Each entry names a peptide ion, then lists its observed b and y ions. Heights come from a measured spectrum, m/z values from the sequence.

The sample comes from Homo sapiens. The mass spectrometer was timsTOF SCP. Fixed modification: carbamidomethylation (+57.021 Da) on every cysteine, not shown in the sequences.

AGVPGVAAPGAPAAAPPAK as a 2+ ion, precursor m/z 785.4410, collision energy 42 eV
315.203[53.4] y3
325.187[52.0] b4
382.208[54.4] b5
412.255[83.3] y4
481.277[58.3] b6
483.293[51.5] y5
552.314[50.0] b7
554.330[36.3] y6
623.351[38.2] b8
625.367[37.7] y7
722.420[37.3] y8
793.457[32.3] y9
848.462[29.9] b11
850.478[21.6] y10
947.531[100.0] y11
1018.568[33.3] y12
1089.605[49.5] y13
1188.674[21.6] y14
1245.695[38.2] y15
1342.748[17.2] y16

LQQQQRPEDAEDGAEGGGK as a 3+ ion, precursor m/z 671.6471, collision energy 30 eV
370.208[53.1] b3
575.278[41.5] y7
597.797[80.0] b10^2+
616.257[76.2] y13^2+
690.305[28.5] y8
694.308[91.6] y14^2+
758.337[100.0] y15^2+
819.348[62.3] y9
822.366[87.7] y16^2+
886.396[68.5] y17^2+
890.385[17.7] y10
950.425[51.6] y18^2+

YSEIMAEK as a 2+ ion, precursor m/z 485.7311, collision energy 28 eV
251.103[21.5] b2
276.155[31.6] y2
347.193[69.0] y3
380.145[25.6] b3
478.233[57.2] y4
493.229[18.2] b4
591.317[36.4] y5
695.307[27.3] b6
720.360[100.0] y6
807.392[67.7] y7

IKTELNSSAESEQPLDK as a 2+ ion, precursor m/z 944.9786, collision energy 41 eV
472.277[21.0] y4
585.361[75.0] b5
699.404[55.0] b6
729.378[52.0] y6
786.436[39.0] b7
816.410[86.0] y7
944.505[39.0] b9
945.452[100.0] y8
1103.521[27.0] y10